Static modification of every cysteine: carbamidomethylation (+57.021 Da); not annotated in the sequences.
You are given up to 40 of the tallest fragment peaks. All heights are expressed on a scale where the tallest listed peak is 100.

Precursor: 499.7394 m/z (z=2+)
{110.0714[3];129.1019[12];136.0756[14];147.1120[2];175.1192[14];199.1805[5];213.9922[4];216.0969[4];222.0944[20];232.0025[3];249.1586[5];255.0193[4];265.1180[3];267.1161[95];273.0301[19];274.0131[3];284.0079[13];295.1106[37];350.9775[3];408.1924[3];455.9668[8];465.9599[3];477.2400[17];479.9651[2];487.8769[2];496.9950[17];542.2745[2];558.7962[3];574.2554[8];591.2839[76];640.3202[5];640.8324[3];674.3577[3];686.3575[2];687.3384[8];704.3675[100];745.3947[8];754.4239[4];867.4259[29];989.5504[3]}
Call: MYINSSQR [0.99]
Modified residues: none
Monoisotopic mass: 997.4651 Da
Intensity explained: 72%
Species: Homo sapiens
Order taken from the database: S5-Q7
Fragment ions:
| m/z | ion |
|---|---|
| 704.3675 | y6 |
| 267.1161 | a2 |
| 591.2839 | y5 |
| 295.1106 | b2 |
| 867.4259 | y7 |
| 477.2400 | y4 |
| 175.1192 | y1 |
| 136.0756 | imm(Y) |
| 574.2554 | y5-NH3 |
| 687.3384 | y6-NH3 |
| 216.0969 | internal-SQ |
| 408.1924 | b3 |
| 686.3575 | y6-H2O |

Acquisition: The sample comes from Homo sapiens. Fragment ions were generated by HCD.